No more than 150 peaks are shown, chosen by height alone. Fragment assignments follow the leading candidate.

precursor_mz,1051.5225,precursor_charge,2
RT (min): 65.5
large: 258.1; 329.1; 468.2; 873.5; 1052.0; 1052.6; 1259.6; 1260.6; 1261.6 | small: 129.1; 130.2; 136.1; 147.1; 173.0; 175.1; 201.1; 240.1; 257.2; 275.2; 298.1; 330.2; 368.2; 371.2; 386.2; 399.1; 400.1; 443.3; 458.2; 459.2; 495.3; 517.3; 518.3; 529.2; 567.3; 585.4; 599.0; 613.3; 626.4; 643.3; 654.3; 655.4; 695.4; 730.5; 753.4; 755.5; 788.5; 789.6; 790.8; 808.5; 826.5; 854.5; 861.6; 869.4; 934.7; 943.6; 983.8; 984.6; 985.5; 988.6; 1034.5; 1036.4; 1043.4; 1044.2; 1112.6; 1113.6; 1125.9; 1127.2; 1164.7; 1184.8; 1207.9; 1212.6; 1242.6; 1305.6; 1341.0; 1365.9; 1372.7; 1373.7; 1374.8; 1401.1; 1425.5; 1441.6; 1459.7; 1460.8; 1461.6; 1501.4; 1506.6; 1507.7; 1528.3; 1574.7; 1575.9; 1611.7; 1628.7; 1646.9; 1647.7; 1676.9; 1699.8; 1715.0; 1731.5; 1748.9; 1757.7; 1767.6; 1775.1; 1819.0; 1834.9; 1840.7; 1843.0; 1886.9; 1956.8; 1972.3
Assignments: {"329.1": "b3", "1259.6": "y10", "173.0": "a2", "654.3": "y5", "129.1": "y1-H2O", "1112.6": "y9", "517.3": "y4", "854.5": "y7", "201.1": "b2", "458.2": "b4", "275.2": "y2", "643.3": "b6", "1372.7": "y11", "730.5": "y12^2+", "529.2": "b5", "257.2": "y2-H2O", "147.1": "y1", "626.4": "b6-NH3", "1459.7": "y12"}
Proposed peptide: SLQEANSIFEESLHLEQK [near certain]
PTMs: none; Molecular formula: C91H144N24O33; Calculated mass: 2101.0328 Da; Bond coverage: 13 of 17; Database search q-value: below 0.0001; From protein: Ubiquitin carboxyl-terminal hydrolase 54 (Usp54, Q8BL06); Position in protein: 738-755; Observed mass: 2101.030 Da

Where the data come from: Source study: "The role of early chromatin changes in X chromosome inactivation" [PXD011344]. Organism(s): Mus musculus. Sample conditions: strain: TX1072 female embryonic stem cell line or derived clone; material: embryonic stem cell nuclear extract; extract: anti-FLAG immunoprecipitation, on-bead digest. The peptides come from proteins digested with trypsin. These are HCD spectra acquired on Orbitrap Fusion. Fragment tolerance: 0.5 m/z.